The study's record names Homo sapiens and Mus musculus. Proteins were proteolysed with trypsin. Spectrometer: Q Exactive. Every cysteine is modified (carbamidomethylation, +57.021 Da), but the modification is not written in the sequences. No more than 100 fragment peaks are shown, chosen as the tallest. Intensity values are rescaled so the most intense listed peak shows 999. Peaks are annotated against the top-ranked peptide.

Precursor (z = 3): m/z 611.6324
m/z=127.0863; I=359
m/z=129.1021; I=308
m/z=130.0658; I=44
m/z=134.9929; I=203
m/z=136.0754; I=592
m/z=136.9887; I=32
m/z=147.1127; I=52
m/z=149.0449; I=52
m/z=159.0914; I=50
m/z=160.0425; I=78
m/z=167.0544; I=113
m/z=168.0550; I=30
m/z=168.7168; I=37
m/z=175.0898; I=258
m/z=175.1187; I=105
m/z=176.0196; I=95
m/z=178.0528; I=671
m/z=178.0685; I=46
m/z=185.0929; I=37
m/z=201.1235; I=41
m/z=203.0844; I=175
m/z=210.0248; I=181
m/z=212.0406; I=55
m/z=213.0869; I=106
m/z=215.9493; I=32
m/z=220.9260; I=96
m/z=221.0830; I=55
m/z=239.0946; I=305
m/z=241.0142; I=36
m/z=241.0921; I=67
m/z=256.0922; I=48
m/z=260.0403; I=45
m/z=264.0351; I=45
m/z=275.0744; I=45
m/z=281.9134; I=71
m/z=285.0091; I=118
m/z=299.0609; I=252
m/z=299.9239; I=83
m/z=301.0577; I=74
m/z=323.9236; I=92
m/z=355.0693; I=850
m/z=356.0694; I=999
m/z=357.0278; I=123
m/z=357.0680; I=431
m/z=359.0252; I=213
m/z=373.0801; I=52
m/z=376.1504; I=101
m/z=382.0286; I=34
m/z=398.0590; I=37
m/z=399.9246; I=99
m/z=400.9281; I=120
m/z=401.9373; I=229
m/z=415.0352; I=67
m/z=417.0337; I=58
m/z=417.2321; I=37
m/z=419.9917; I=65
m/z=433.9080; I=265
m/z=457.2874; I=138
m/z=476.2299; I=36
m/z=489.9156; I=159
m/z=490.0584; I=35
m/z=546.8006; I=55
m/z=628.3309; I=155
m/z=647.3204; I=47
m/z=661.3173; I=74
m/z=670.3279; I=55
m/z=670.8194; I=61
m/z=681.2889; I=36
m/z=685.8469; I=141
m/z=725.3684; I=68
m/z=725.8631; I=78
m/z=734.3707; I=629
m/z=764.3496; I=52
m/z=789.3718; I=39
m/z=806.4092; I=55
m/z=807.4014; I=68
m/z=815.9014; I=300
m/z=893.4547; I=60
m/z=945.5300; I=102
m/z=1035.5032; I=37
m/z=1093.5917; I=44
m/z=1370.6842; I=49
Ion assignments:
734.3707  y11^2+
136.0754  imm Y
129.1021  y1-H2O
815.9014  y12^2+
175.0898  a2
203.0844  b2
489.9156  y11^3+
628.3309  y9^2+
685.8469  y10^2+
945.5300  y7
376.1504  internal YPD
725.8631  y11-NH3^2+
725.3684  y11-H2O^2+
546.8006  y8^2+
147.1127  y1
159.0914  imm W
1370.6842  y10
First choice: AMYPDYFAKREQWK, 99%
Matched intensity: 28%
Protein's organism: Homo sapiens
Neutral mass: 1831.875 Da
Residues the ladder does not order: A1-M2, A8-W13